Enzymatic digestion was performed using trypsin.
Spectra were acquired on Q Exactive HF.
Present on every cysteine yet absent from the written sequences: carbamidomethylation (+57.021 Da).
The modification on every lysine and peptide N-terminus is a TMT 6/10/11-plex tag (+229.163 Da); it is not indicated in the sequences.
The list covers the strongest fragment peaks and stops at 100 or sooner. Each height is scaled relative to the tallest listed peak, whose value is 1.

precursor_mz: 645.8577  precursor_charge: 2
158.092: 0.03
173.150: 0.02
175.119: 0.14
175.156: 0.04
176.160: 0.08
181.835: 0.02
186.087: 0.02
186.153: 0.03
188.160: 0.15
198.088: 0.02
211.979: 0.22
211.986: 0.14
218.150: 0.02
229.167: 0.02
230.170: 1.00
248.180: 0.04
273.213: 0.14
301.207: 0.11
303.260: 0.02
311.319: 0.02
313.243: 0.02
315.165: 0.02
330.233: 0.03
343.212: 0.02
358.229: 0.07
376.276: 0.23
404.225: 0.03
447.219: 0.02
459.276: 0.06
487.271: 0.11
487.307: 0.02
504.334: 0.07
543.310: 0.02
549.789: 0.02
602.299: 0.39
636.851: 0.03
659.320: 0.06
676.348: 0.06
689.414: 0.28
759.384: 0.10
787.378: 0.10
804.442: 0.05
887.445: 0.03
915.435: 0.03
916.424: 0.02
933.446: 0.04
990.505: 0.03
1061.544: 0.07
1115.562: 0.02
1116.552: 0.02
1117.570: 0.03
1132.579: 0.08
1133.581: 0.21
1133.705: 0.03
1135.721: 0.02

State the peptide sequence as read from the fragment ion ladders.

The precursor ion at m/z 645.8577 carries charge 2+, so its neutral mass is 1289.701 Da.

Stepping through the y ions from the C-terminus, beginning from water plus a proton (19.018):
y1 376.276: +357.258 = K(+229.16)
y2 504.334: +128.058 = Q
y4 689.414: +185.080 = perhaps A + N, or G + Q (order unknown)
y5 804.442: +115.028 = D
y? 990.505: +186.063 = perhaps W, or A + D, or E + G (order unknown)
MH+ - last y ion: 300.20 = A with the terminal +229.16

b ions: N-terminus first, starting mass one proton (1.007):
b1 301.207: +300.200 = A with the terminal +229.16
b2 358.229: +57.022 = G
b3 487.271: +129.042 = E
b4 602.299: +115.028 = D
b5 659.320: +57.021 = G
b6 787.378: +128.058 = Q
b7 915.435: +128.057 = Q
Last b ion to MH+ minus water: 357.26 = K(+229.16)

Answer: the peptide is AGEDGQQK, with calculated mass 1289.698 Da.

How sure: 99%
Peak assignments: 230.170 cleaved tag, 273.213 a1, 301.207 b1, 330.233 a2, 358.229 b2, 376.276 y1, 459.276 a3, 487.271 b3, 487.307 y2-17, 504.334 y2, 602.299 b4, 636.851 prec-18(2+), 659.320 b5, 689.414 y4, 759.384 a6, 787.378 b6, 804.442 y5, 887.445 a7, 915.435 b7, 990.505 y7